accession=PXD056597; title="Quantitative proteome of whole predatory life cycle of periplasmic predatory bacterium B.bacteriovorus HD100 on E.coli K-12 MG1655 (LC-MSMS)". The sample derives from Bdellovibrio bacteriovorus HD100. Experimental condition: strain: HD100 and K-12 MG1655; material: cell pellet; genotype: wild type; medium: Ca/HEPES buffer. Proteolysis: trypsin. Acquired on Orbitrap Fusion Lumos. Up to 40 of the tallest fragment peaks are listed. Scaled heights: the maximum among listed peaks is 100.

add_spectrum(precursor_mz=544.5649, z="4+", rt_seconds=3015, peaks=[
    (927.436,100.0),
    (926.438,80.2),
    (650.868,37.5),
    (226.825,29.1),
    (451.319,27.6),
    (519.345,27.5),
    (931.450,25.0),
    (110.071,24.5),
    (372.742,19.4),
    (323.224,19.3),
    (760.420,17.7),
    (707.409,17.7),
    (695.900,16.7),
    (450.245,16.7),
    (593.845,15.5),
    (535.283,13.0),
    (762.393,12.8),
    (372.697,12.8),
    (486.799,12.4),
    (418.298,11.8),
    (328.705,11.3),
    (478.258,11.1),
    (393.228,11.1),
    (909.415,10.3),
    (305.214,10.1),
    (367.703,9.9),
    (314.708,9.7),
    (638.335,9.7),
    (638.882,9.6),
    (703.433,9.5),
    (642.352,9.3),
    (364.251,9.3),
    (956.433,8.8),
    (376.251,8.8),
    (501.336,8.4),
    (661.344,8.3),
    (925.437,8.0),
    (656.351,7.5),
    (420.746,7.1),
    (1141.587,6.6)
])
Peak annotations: H immonium 110.071, tag ion 305.214, b3++ 328.705, b4++ 393.228, b1 418.298, b5++ 450.245, y1 451.319, b2-H2O 501.336, b2 519.345, y9++ 638.882, y10++ 695.900, y11++ 760.420
Likeliest peptide: [+304.2071]-LTHENADVRLEAAK[+304.2071]
Confidence: probable
Could also be: nothing close
Mass error: +0.0 ppm
Bonds covered: 6 of 13
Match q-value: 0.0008
Residues whose order the peaks leave open: A6-A13